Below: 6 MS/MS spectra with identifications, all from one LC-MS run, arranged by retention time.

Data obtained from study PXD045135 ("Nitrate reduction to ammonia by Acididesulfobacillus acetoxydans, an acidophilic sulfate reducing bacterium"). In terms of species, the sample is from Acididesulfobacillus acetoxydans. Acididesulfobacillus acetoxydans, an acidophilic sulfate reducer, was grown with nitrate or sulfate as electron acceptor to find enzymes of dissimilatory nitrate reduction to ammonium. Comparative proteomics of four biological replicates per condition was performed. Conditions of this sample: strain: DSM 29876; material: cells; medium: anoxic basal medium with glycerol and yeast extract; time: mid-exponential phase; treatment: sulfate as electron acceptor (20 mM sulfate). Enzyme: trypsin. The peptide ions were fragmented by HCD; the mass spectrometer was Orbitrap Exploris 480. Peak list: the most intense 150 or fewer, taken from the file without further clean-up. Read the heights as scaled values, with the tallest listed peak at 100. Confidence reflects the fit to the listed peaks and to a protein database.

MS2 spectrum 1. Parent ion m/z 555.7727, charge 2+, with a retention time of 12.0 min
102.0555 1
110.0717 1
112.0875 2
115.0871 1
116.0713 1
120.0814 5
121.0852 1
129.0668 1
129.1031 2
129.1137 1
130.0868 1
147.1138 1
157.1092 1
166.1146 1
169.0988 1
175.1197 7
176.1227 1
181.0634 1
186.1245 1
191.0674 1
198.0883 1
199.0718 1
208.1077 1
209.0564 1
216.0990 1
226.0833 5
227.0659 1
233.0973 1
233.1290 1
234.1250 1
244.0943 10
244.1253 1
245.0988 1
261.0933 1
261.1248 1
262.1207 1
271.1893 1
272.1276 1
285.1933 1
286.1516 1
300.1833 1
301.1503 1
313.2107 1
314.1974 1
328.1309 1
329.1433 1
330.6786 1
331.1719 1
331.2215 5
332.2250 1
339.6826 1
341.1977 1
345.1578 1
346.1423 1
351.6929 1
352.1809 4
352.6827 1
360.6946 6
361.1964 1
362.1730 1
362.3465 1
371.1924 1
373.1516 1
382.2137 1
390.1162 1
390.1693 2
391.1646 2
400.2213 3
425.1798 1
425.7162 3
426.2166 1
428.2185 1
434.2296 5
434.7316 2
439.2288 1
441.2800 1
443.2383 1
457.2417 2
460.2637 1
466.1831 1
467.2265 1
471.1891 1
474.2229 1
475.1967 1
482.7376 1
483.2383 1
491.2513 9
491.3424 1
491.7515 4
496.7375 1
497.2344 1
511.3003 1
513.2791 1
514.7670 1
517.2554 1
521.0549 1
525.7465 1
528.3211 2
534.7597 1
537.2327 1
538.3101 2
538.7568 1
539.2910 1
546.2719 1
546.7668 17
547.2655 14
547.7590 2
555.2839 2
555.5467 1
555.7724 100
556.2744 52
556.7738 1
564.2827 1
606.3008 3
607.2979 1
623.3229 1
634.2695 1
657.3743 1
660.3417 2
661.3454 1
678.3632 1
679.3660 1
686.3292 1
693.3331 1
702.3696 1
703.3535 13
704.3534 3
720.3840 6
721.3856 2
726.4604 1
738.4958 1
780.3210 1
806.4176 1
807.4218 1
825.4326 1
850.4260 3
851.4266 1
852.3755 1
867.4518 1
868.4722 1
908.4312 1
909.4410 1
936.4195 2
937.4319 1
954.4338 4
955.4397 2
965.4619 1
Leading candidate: ENFPYERR [99%]
PTMs: none
Bonds covered: 7 of 7
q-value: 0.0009
Source protein: Threonine--tRNA ligase (thrS, A0A8S0Y1T8)
Measured neutral mass: 1109.531 Da
Annotated peaks:
175.12  y1
331.22  y2
460.26  y3
623.32  y4
720.38  y5
360.69  y5²⁺
867.45  y6
434.23  y6²⁺
491.25  y7²⁺
244.09  b2
391.16  b3
780.32  b6
936.42  b7
157.11  y1-H2O
313.21  y2-H2O
314.20  y2-NH3
443.24  y3-NH3
606.30  y4-NH3
702.37  y5-H2O
703.35  y5-NH3
351.69  y5-H2O²⁺
352.18  y5-NH3²⁺
850.43  y6-NH3
425.72  y6-NH3²⁺
482.74  y7-NH3²⁺
226.08  b2-H2O
227.07  b2-NH3
373.15  b3-H2O
471.19  b4-NH3
102.06  a1
216.10  a2
908.43  a7
546.77  parent-H2O²⁺
555.77  parent²⁺
233.13  int(PY-CO)
234.13  int(NF-CO)
261.12  int(PY)
262.12  int(NF)
286.15  int(ER)
390.17  int(PYE)
537.23  int(FPYE)
546.27  int(PYER)
112.09  imm. R-NH3
120.08  imm. F
129.11  imm. R
121.09  imm. F M+1
176.12  y1 M+1
245.10  b2 M+1
332.23  y2 M+1
352.68  y5-NH3²⁺ M+1
361.20  y5²⁺ M+1
426.22  y6-NH3²⁺ M+1
434.73  y6²⁺ M+1
483.24  y7-NH3²⁺ M+1
491.75  y7²⁺ M+1
547.27  parent-H2O²⁺ M+1
556.27  parent²⁺ M+1
556.77  parent²⁺ M+2
704.35  y5-NH3 M+1
721.39  y5 M+1
851.43  y6-NH3 M+1
909.44  a7 M+1

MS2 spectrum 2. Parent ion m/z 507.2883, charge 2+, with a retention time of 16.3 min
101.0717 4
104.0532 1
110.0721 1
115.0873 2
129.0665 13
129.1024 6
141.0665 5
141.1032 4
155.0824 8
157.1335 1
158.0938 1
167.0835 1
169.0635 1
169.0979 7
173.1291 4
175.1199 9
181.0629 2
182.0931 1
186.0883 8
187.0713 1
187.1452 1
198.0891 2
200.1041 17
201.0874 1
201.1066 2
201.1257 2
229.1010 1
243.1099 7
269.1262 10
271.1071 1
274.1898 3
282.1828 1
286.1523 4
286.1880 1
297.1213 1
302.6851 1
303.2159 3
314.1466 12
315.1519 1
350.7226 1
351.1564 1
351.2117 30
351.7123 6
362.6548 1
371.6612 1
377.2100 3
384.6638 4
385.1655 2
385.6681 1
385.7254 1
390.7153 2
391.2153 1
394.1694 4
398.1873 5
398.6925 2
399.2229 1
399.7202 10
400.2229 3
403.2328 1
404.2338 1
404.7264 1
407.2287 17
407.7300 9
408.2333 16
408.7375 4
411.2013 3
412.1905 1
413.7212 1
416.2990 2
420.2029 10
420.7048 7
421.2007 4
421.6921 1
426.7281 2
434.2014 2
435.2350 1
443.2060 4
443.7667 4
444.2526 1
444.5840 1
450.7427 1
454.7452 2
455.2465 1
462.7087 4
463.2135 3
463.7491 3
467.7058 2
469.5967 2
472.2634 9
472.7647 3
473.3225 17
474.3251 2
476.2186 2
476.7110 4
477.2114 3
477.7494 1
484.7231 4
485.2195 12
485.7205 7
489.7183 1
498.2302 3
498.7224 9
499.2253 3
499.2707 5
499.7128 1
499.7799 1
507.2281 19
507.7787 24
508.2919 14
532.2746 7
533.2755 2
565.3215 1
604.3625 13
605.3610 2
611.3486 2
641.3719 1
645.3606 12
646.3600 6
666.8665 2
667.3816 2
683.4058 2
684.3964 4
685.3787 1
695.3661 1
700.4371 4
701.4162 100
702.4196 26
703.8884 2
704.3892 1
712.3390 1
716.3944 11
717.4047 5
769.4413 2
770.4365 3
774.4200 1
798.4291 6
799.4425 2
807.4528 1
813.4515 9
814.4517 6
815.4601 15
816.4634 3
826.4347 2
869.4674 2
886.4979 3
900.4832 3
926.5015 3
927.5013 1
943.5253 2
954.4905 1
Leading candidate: LSPAIEEVR [90%]
PTMs: none
Bonds covered: 8 of 8
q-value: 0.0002
Source protein: Stage IV sporulation protein A (DEACI_2607, A0A8S0Y3G1)
Measured neutral mass: 1012.562 Da
Annotated peaks:
175.12  y1
274.19  y2
403.23  y3
532.27  y4
645.36  y5
716.39  y6
813.45  y7
407.23  y7²⁺
900.48  y8
450.74  y8²⁺
201.13  b2
611.35  b6
158.09  y1-NH3
173.13  a2
407.73  y7²⁺ M+1
533.28  y4 M+1
646.36  y5 M+1
814.45  y7 M+1

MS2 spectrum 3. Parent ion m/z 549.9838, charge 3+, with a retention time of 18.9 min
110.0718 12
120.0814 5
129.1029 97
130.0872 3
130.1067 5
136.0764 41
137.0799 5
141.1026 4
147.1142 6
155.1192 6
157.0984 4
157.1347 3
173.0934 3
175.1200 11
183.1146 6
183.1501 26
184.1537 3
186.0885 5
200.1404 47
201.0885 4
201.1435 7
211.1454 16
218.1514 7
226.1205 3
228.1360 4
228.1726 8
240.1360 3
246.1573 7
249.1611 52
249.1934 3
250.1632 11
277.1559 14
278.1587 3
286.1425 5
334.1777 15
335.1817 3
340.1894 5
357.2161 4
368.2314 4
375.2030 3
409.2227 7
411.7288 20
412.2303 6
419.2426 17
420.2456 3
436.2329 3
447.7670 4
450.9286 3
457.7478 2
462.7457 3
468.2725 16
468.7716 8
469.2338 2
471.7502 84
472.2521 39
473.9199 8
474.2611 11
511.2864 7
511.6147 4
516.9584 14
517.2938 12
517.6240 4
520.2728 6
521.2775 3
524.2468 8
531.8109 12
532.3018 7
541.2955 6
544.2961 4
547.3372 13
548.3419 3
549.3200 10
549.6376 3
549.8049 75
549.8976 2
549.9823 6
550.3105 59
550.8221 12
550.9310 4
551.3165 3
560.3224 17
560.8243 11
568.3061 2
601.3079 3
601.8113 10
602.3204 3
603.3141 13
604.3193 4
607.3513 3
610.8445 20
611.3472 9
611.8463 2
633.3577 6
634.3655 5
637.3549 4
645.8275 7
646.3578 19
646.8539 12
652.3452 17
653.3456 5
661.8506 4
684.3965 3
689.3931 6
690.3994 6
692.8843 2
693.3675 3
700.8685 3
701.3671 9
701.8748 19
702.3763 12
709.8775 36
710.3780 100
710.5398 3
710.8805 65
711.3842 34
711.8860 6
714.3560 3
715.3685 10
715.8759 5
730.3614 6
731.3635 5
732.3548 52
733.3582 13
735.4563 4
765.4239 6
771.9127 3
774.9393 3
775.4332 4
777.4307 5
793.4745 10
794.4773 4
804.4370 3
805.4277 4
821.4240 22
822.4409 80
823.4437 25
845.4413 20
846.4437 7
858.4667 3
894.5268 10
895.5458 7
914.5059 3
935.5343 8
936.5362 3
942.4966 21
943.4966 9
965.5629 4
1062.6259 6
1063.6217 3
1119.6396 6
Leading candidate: VKEATGPATFVKPFR [99%]
PTMs: none
Bonds covered: 12 of 14
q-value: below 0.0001
Source protein: Uncharacterized protein (DEACI_0145, A0A8S0W661)
Measured neutral mass: 1646.930 Da
Annotated peaks:
175.12  y1
419.24  y3
547.34  y4
793.47  y6
894.53  y7
447.77  y7²⁺
965.56  y8
1062.63  y9
531.81  y9²⁺
1119.64  y10
560.32  y10²⁺
610.84  y11²⁺
646.36  y12²⁺
474.26  y13³⁺
774.94  y14²⁺
516.96  y14³⁺
228.17  b2
357.22  b3
637.35  y12-H2O²⁺
701.87  y13-H2O²⁺
211.15  b2-NH3
340.19  b3-NH3
511.29  b5-H2O
568.31  b6-H2O
549.98  parent³⁺
120.08  imm. F
420.25  y3 M+1
517.29  y14³⁺ M+1
517.62  y14³⁺ M+2
548.34  y4 M+1
560.82  y10²⁺ M+1
611.35  y11²⁺ M+1
611.85  y11²⁺ M+2
646.85  y12²⁺ M+1
702.38  y13-H2O²⁺ M+1
794.48  y6 M+1
1063.62  y9 M+1
Further peaks fit a co-eluting peptide: YLGLKDYAR (2+, m/z 549.81): y2 246.16, b2 277.16, b3 334.18, y3 409.22, y4 524.25, y5 652.35, y8 935.53

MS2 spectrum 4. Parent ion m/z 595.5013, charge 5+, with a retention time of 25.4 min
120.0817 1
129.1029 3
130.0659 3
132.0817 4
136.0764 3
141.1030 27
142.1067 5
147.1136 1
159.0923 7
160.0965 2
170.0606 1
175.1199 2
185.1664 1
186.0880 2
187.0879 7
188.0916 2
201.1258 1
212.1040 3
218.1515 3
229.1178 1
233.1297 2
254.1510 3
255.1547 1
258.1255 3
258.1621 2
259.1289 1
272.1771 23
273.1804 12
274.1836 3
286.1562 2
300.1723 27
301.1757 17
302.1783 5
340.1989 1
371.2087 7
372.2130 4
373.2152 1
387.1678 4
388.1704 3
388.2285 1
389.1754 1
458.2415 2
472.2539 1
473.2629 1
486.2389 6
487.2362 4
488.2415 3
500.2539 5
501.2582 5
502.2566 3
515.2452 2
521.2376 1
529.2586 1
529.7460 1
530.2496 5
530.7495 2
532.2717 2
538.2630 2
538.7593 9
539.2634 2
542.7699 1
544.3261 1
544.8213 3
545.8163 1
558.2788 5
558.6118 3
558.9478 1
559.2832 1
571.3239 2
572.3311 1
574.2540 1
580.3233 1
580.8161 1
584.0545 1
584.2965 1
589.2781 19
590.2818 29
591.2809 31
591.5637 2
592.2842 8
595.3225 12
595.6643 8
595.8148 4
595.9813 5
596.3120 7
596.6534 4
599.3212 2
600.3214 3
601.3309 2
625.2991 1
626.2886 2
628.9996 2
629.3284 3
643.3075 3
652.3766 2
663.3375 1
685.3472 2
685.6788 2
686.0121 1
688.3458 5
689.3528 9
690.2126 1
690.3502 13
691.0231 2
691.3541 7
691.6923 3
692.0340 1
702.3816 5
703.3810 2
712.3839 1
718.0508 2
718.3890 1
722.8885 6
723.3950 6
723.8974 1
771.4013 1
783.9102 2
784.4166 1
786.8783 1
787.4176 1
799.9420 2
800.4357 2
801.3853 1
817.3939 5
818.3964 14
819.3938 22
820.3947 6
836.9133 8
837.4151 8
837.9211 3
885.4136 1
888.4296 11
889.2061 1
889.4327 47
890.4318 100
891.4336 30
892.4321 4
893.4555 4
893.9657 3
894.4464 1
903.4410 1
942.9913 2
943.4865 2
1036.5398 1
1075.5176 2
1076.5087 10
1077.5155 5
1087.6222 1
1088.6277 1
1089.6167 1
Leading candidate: QGLTDQPYWVLPNHVHRDDPETTVR [90%]
PTMs: none
Bonds covered: 9 of 24
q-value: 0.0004
Source protein: asparagine synthase (glutamine-hydrolyzing) (DEACI_2460, A0A8S0WZ31)
Measured neutral mass: 2972.470 Da
Annotated peaks:
175.12  y1
702.38  y6
836.91  y14²⁺
558.28  y14³⁺
893.46  y15²⁺
942.99  y16²⁺
629.00  y16³⁺
691.02  y17³⁺
186.09  b2
515.25  b5
643.31  b6
625.30  b6-H2O
885.41  b8-H2O
136.08  imm. Y
159.09  imm. W
160.10  imm. W M+1
558.61  y14³⁺ M+1
558.95  y14³⁺ M+2
559.28  y14³⁺ M+3
629.33  y16³⁺ M+1
703.38  y6 M+1
837.42  y14²⁺ M+1
837.92  y14²⁺ M+2
943.49  y16²⁺ M+1
Further peaks fit a co-eluting peptide: IWAEVPMGER (2+, m/z 594.30): b2 300.17, b3 371.21, b4 500.25, y5 589.28, b5 599.32, y6 688.35, y7 817.39, y8 888.43

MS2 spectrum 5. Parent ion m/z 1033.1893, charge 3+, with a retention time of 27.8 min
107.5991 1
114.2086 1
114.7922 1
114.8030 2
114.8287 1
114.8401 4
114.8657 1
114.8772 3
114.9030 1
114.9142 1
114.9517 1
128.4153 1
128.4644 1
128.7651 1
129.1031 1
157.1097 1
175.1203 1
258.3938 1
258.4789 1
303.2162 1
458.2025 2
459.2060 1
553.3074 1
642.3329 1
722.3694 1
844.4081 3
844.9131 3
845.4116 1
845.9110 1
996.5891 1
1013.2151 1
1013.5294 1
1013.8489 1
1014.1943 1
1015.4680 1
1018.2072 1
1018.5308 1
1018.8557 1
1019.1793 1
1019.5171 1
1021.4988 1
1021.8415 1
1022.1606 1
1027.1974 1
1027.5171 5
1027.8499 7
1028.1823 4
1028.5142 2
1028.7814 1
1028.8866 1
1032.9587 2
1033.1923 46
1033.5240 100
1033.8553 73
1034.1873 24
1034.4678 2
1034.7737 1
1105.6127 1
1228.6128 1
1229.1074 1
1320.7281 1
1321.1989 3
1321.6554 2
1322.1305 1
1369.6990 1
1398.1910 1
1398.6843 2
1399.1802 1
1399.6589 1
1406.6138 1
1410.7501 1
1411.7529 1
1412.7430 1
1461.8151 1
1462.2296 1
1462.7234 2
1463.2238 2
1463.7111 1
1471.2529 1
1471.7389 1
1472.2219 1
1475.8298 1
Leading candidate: REGDALPVSAFSGREDGTFPLGTAAYEKR [90%]
PTMs: none
Bonds covered: 8 of 28
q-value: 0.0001
Source protein: Pyruvate:ferredoxin oxidoreductase (DEACI_1060, A0A8S0XVN2)
Measured neutral mass: 3096.546 Da
Annotated peaks:
175.12  y1
303.22  y2
1105.61  y10
553.31  y10²⁺
1410.75  y13
1228.61  y23²⁺
1471.25  y28²⁺
458.20  b4
642.33  b6
722.37  b14²⁺
844.41  b16²⁺
1398.19  b27²⁺
1462.23  b28²⁺
157.11  y1-H2O
1369.70  y26-NH3²⁺
1027.20  parent-H2O³⁺
1027.52  parent-NH3³⁺
1033.19  parent³⁺
459.21  b4 M+1
844.91  b16²⁺ M+1
845.41  b16²⁺ M+2
845.91  b16²⁺ M+3
1027.85  parent-NH3³⁺ M+1
1028.18  parent-NH3³⁺ M+2
1028.51  parent-NH3³⁺ M+3
1033.52  parent³⁺ M+1
1033.86  parent³⁺ M+2
1034.19  parent³⁺ M+3
1229.11  y23²⁺ M+1
1398.68  b27²⁺ M+1
1399.18  b27²⁺ M+2
1411.75  y13 M+1
1462.72  b28²⁺ M+1
1463.22  b28²⁺ M+2

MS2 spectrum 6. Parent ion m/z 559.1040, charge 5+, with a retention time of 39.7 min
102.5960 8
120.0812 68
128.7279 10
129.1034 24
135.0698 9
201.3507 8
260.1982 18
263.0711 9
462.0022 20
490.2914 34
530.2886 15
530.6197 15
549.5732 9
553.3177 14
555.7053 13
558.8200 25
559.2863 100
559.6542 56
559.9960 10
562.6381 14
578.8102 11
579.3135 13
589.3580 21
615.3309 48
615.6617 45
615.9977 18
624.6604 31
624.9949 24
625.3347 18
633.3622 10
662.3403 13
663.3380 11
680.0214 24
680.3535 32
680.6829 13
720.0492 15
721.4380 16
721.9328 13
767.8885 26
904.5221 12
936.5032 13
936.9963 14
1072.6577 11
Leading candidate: PDKKTPKLDELEHGPWPSFVTEIK [90%]
PTMs: none
Bonds covered: 7 of 23
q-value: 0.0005
Source protein: Sulfite reductase (NADPH) (DEACI_0668, A0A8S0W6P1)
Measured neutral mass: 2790.484 Da
Annotated peaks:
260.20  y2
490.29  y4
589.36  y5
633.36  b11²⁺
530.29  b14³⁺
562.64  b15³⁺
936.50  b16²⁺
624.66  b16³⁺
129.10  y1-H2O
555.71  parent-NH3⁵⁺
120.08  imm. F
530.62  b14³⁺ M+1
624.99  b16³⁺ M+1
625.33  b16³⁺ M+2